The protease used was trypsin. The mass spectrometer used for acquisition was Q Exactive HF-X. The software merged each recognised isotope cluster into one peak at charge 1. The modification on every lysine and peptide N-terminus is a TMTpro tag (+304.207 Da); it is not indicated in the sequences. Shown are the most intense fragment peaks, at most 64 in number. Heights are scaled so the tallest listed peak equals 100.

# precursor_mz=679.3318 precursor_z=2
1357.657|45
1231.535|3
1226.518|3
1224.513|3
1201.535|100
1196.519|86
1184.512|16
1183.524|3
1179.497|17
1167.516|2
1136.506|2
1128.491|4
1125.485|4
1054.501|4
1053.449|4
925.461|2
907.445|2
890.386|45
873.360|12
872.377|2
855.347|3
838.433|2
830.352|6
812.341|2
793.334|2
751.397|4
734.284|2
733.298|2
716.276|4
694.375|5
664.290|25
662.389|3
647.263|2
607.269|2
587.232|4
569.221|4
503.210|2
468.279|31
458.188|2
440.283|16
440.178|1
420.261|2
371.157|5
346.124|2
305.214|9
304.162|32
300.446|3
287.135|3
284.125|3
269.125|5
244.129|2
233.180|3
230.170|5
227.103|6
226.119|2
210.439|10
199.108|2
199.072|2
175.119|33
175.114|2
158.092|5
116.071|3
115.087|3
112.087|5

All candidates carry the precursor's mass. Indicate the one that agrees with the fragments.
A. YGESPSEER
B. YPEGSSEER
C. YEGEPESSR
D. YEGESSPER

YPEGSSEER, choice B.

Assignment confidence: 0.99
Peak identities: 112.09 [R-NH3 immonium], 158.09 [y1-NH3], 175.12 [y1], 284.13 [PEG internal], 287.14 [y2-NH3], 304.16 [y2], 305.21 [intact tag], 346.12 [SEE internal], 371.16 [PEGS internal], 440.28 [a1], 458.19 [PEGSS internal], 468.28 [b1], 503.21 [y4-NH3], 587.23 [PEGSSE internal], 607.27 [y5], 647.26 [y6-NH3], 664.29 [y6], 694.38 [b3], 751.40 [b4], 793.33 [y7], 838.43 [b5], 872.38 [y8-H2O], 873.36 [y8-NH3], 890.39 [y8], 907.45 [b6-H2O], 925.46 [b6], 1054.50 [b7], 1357.66 [p]